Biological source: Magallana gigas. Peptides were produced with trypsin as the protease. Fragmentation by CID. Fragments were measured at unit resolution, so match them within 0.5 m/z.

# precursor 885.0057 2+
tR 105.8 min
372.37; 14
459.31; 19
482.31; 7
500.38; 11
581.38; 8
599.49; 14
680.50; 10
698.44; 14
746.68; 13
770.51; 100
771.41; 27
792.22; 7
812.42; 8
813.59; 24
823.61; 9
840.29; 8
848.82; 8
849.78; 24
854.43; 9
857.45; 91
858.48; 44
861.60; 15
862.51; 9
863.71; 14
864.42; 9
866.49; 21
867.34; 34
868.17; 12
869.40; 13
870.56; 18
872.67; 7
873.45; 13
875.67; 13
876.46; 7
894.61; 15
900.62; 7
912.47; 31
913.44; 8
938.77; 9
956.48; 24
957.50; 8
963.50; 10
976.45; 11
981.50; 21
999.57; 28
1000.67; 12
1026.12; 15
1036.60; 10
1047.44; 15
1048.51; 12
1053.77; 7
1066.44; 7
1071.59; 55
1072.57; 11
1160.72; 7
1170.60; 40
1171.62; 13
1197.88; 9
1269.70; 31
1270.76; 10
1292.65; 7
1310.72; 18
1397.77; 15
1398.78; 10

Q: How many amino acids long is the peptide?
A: Length: 18 residues.

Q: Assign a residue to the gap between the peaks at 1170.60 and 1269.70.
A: Here the gap is 99.10, a match for valine (V) with its residue mass of 99.07.

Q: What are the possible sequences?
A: VSSLIVVDVSPTLSPGAK
Confidence in the match: very strong, 99%

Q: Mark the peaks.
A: 459.31 is y5, 482.31 is b5-H2O, 500.38 is b5, 581.38 is b6-H2O, 599.49 is b6, 680.50 is b7-H2O, 698.44 is b7, 770.51 is y8, 771.41 is y8 M+1, 792.22 is y16^2+, 813.59 is b8, 857.45 is y9, 858.48 is y9 M+1, 894.61 is b9-H2O, 912.47 is b9, 913.44 is b9 M+1, 956.48 is y10, 957.50 is y10 M+1, 981.50 is b10-H2O, 999.57 is b10, 1000.67 is b10 M+1, 1071.59 is y11, 1072.57 is y11 M+1, 1170.60 is y12, 1171.62 is y12 M+1, 1269.70 is y13, 1270.76 is y13 M+1, 1292.65 is b13-H2O, 1310.72 is b13, 1397.77 is b14, 1398.78 is b14 M+1

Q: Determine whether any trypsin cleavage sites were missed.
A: Count: 0.